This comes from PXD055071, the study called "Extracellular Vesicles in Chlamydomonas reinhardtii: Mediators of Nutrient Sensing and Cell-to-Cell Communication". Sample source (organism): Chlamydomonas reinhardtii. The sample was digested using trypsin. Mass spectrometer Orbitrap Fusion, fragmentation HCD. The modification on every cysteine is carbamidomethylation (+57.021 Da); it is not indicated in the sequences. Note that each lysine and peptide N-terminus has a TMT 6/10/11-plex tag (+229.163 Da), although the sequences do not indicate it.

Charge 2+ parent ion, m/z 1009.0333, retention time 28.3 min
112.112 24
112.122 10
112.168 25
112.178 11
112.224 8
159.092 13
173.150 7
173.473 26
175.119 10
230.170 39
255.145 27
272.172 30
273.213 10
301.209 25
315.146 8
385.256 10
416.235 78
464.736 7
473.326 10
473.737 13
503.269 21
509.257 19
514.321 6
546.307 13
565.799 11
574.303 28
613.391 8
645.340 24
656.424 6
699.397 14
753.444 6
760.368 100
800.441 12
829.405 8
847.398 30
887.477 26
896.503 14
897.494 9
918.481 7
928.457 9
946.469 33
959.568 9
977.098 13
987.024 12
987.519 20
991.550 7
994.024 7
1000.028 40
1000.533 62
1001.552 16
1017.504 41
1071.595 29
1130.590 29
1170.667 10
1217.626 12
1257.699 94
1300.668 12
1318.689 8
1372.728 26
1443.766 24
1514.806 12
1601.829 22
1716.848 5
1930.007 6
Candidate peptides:
1) ADSAADSVALSTWQIPR (confident)
Modifications: only the fixed ones
Chemical formula: C85[13C]4H142N23[15N]O29
Calculated monoisotopic mass: 2016.0479 Da
Precursor mass error: +2.1 ppm
Share of listed intensity explained: 76%
Bonds covered: 15 of 16
Fragment ions: 760.37 (b6), 1257.70 (y11), 416.24 (b2), 1000.53 (prec-NH3²⁺), 1017.50 (b9), 1000.03 (prec-H2O²⁺), 230.17 (tag ion), 946.47 (b8), 272.17 (y2), 847.40 (b7), 1071.60 (y9), 1130.59 (b10), 574.30 (b4), 255.15 (y2-NH3), 887.48 (y7), 1372.73 (y12), 301.21 (b1), 1443.77 (y13), 645.34 (b5), 1601.83 (y15), 503.27 (b3), 699.40 (y5), 159.09 (immonium W), 546.31 (a4), 1300.67 (b12-H2O), 1514.81 (y14), 800.44 (y6), 1217.63 (b11), 1170.67 (y10), 273.21 (a1), 385.26 (y3), 175.12 (y1), 928.46 (b8-H2O), 315.15 (internal WQ), 1318.69 (b12), 918.48 (a8), 1716.85 (y16)